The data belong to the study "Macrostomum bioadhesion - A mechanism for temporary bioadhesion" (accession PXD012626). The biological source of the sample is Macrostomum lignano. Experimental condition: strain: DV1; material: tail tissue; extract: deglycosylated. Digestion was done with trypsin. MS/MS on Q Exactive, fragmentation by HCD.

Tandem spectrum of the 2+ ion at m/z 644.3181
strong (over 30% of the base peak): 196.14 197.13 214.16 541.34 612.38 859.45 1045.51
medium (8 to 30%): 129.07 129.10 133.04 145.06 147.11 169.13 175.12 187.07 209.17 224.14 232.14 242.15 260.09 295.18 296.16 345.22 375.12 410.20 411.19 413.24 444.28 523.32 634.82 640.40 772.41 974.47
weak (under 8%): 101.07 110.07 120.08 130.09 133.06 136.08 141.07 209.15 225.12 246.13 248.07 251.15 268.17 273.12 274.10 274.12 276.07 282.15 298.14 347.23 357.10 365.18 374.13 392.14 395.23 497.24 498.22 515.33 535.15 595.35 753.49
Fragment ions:
- y5, 541.34
- y6, 640.40
- y1-H2O, 129.10
- y4, 444.28
- b3, 260.09
- b4, 375.12
- y1, 147.11
- y5-H2O, 523.32
- C(cam) immonium, 133.04
- b2, 145.06
- internal PPSI, 395.23
- b5, 535.15
- y7, 753.49
- y1-NH3, 130.09
- internal PPS, 282.15
- b4-H2O, 357.10
- y3, 347.23
Best match: SGDDC[+57.0215]IVPPSIK
Confidence: high, 99%
Modifications: carbamidomethylation on C5
Calculated mass: 1286.6177 Da
Bond coverage: 9 of 11
Precursor neutral mass: 1286.622 Da
Stretches of unproven order: S1-G2, S10-I11